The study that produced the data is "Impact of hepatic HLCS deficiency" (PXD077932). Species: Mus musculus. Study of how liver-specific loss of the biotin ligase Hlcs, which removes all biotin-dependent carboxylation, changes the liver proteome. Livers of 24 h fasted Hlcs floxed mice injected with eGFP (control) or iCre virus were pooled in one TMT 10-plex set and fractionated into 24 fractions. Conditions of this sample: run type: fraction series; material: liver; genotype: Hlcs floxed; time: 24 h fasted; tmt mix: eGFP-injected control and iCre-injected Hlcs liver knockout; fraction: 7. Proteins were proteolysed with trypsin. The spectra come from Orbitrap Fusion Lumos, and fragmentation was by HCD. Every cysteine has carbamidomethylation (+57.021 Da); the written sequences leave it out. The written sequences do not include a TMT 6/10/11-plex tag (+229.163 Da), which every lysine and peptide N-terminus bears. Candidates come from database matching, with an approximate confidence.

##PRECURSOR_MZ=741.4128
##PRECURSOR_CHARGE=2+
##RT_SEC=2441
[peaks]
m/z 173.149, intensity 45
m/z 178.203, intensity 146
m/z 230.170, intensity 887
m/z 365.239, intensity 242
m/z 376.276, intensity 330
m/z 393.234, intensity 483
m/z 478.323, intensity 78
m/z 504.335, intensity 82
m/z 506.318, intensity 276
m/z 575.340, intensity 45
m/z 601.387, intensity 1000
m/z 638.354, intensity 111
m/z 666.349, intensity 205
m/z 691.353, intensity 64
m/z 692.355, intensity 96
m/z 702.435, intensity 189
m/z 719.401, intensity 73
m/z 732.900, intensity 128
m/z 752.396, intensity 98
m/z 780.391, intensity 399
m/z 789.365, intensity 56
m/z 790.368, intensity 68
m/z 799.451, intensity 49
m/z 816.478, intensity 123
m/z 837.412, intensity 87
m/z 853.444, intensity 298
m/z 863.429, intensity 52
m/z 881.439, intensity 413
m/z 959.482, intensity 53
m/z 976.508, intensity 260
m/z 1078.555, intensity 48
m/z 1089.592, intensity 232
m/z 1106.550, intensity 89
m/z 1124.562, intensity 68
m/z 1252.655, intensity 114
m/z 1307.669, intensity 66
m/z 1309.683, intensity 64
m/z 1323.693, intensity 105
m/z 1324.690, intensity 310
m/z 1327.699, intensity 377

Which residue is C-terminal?
Lysine, written K.

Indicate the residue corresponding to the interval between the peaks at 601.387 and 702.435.
Gap 101.048: threonine (T), residue mass 101.048.

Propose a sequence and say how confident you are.
* YLCNTPQK (prob. 99%)

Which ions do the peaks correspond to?
601.387 is y3 | 230.170 is intact tag | 393.234 is b1 | 881.439 is b5 | 780.391 is b4 | 376.276 is y1 | 853.444 is a5 | 506.318 is b2 | 976.508 is y6 | 365.239 is a1 | 1089.592 is y7 | 666.349 is b3 | 702.435 is y4 | 732.900 is precursor-NH3(2+) | 816.478 is y5 | 638.354 is a3 | 752.396 is a4 | 1106.550 is b7 | 504.335 is y2 | 478.323 is a2 | 959.482 is y6-NH3 | 863.429 is b5-H2O | 799.451 is y5-NH3 | 1078.555 is a7

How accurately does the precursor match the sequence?
The expected m/z is 741.4130, making the error -0.2 ppm.

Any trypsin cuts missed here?
Missed sites: 0.